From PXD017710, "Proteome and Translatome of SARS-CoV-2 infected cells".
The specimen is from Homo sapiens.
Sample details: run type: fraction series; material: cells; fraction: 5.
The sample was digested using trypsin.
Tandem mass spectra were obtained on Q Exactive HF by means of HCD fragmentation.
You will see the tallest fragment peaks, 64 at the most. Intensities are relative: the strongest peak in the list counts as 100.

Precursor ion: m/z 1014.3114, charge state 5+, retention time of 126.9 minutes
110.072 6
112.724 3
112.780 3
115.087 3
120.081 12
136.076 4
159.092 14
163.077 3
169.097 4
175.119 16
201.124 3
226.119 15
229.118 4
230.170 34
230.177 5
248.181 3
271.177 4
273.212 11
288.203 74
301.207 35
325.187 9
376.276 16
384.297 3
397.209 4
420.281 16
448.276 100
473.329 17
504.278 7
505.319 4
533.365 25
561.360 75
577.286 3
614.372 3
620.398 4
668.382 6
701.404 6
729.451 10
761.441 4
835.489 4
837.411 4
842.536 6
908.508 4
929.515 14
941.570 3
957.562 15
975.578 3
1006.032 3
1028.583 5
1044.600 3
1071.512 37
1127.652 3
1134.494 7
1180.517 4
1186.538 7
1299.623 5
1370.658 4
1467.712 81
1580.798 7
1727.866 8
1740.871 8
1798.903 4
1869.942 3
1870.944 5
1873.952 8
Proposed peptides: {"[TMT6plex]-EAM[Oxidation]QQADDWLGVPQVITPEEIIHPDVDEHSVMTYLSQFPK[TMT6plex]": "tentative, 60%", "another sequence or form": "tentative, 40%"}
Explained peaks: 376.276 (y1), 473.329 (y2), 620.398 (y3), 835.489 (y5), 577.286 (b3), 1134.494 (b8), 110.072 (imm H), 120.081 (imm F), 136.076 (imm Y), 159.092 (imm W), 230.170 (cleaved tag)